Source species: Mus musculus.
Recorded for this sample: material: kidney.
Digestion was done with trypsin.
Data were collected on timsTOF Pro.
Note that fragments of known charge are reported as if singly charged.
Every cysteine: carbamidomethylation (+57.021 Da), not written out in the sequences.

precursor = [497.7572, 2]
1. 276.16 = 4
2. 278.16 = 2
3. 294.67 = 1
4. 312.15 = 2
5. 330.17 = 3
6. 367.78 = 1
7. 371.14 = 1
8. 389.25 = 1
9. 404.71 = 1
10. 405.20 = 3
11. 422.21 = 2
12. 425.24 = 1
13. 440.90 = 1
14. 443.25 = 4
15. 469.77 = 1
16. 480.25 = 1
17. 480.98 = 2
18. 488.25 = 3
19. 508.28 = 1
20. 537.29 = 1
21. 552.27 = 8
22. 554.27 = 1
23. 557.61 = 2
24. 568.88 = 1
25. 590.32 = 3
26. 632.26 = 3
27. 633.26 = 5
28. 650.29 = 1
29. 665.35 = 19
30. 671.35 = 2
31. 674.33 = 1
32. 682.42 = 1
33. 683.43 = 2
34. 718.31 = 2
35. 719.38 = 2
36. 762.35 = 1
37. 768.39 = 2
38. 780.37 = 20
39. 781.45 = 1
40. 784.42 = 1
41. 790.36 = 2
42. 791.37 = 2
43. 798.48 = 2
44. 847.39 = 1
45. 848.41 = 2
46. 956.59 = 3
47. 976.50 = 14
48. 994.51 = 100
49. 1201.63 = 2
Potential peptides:
  K(hib)DLFEEK (medium, 75%)
  K(hib)DIFEEK (very low, 15%)
Measured neutral mass: 993.500 Da
Identified fragments (top candidate):
1. 276.16 = 4 <y2>
2. 278.16 = 2 <none>
3. 294.67 = 1 <none>
4. 312.15 = 2 <b2-H2O>
5. 330.17 = 3 <b2>
6. 367.78 = 1 <none>
7. 371.14 = 1 <none>
8. 389.25 = 1 <none>
9. 404.71 = 1 <none>
10. 405.20 = 3 <y3>
11. 422.21 = 2 <none>
12. 425.24 = 1 <b3-H2O>
13. 440.90 = 1 <none>
14. 443.25 = 4 <b3>
15. 469.77 = 1 <none>
16. 480.25 = 1 <none>
17. 480.98 = 2 <none>
18. 488.25 = 3 <none>
19. 508.28 = 1 <none>
20. 537.29 = 1 <none>
21. 552.27 = 8 <y4>
22. 554.27 = 1 <none>
23. 557.61 = 2 <none>
24. 568.88 = 1 <none>
25. 590.32 = 3 <b4>
26. 632.26 = 3 <none>
27. 633.26 = 5 <none>
28. 650.29 = 1 <none>
29. 665.35 = 19 <y5>
30. 671.35 = 2 <none>
31. 674.33 = 1 <none>
32. 682.42 = 1 <none>
33. 683.43 = 2 <none>
34. 718.31 = 2 <none>
35. 719.38 = 2 <none>
36. 762.35 = 1 <none>
37. 768.39 = 2 <none>
38. 780.37 = 20 <y6>
39. 781.45 = 1 <none>
40. 784.42 = 1 <none>
41. 790.36 = 2 <none>
42. 791.37 = 2 <none>
43. 798.48 = 2 <none>
44. 847.39 = 1 <none>
45. 848.41 = 2 <b6>
46. 956.59 = 3 <none>
47. 976.50 = 14 <none>
48. 994.51 = 100 <p>
49. 1201.63 = 2 <none>